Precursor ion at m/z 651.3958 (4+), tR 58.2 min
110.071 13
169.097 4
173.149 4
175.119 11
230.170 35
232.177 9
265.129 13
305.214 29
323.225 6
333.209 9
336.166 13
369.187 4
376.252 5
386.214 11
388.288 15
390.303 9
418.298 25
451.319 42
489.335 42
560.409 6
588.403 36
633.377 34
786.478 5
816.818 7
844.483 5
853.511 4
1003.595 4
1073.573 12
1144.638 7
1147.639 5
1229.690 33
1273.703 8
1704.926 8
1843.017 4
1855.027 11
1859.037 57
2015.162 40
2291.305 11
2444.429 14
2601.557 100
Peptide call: (tmtpro)-LAVPAGQK(tmtpro)PENAK(tmtpro)PNR
Confidence in the match: 0.90
Calculated mass: 2601.5536 Da
Precursor error: +0.2 ppm
Matched intensity: 37%
Cleavages seen: 7 of 15
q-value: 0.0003
Order not shown by the fragments: P4-K8, P9-E10, N11-K13, P14-N15
Matched peaks:
110.071 13 unassigned
169.097 4 unassigned
173.149 4 unassigned
175.119 11 y1
230.170 35 unassigned
232.177 9 unassigned
265.129 13 unassigned
305.214 29 tag ion
323.225 6 unassigned
333.209 9 unassigned
336.166 13 unassigned
369.187 4 y3-NH3
376.252 5 unassigned
386.214 11 y3
388.288 15 unassigned
390.303 9 a1
418.298 25 b1
451.319 42 unassigned
489.335 42 b2
560.409 6 a3
588.403 36 b3
633.377 34 unassigned
786.478 5 PAGQK(tmtpro) internal
816.818 7 unassigned
844.483 5 PENAK(tmtpro) internal
853.511 4 unassigned
1003.595 4 y6
1073.573 12 unassigned
1144.638 7 unassigned
1147.639 5 unassigned
1229.690 33 y8
1273.703 8 unassigned
1704.926 8 unassigned
1843.017 4 unassigned
1855.027 11 unassigned
1859.037 57 unassigned
2015.162 40 y13
2291.305 11 unassigned
2444.429 14 unassigned
2601.557 100 unassigned

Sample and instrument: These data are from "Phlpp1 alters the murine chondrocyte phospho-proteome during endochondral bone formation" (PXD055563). The sample was sourced from Mus musculus. Recorded for this sample: material: chondrocytes; extract: total protein (unenriched); fraction: 06. Cleaved with trypsin. Acquisition instrument: Orbitrap Fusion Lumos.